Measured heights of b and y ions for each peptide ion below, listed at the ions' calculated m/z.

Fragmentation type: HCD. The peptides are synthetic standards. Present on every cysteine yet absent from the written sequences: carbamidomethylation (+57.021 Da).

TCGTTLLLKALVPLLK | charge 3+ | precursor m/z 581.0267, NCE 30
```text
(147.113,98) [y1]
(260.197,80) [y2]
(262.086,233) [b2]
(319.107,16) [b3]
(441.313,58) [y8^2]
(470.334,249) [y4]
(497.855,17) [y9^2]
(554.397,30) [y10^2]
(569.402,64) [y5]
(610.939,15) [y11^2]
(634.286,32) [b6]
(636.373,14) [b12^2]
(661.463,63) [y12^2]
(682.486,72) [y6]
(711.987,89) [y13^2]
(740.497,1000) [y14^2]
(747.371,16) [b7]
(753.523,210) [y7]
(820.513,238) [y15^2]
(881.618,106) [y8]
(994.702,71) [y9]
(1107.786,32) [y10]
```

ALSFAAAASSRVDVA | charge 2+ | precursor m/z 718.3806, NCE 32
```text
(185.128,647) [b2]
(272.160,206) [b3]
(673.857,193) [b14^2]
(804.421,334) [y8]
(875.458,738) [y9]
(946.495,1000) [y10]
(1017.532,983) [y11]
(1164.601,228) [y12]
(1251.633,349) [y13]
```

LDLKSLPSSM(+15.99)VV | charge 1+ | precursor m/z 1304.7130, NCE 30
```text
(470.297,70) [b4]
(557.329,118) [b5]
(635.307,1000) [y6]
(670.413,311) [b6]
(748.391,131) [y7]
(941.530,47) [b9]
(1076.602,184) [y10]
(1088.566,62) [b10]
(1187.634,70) [b11]
```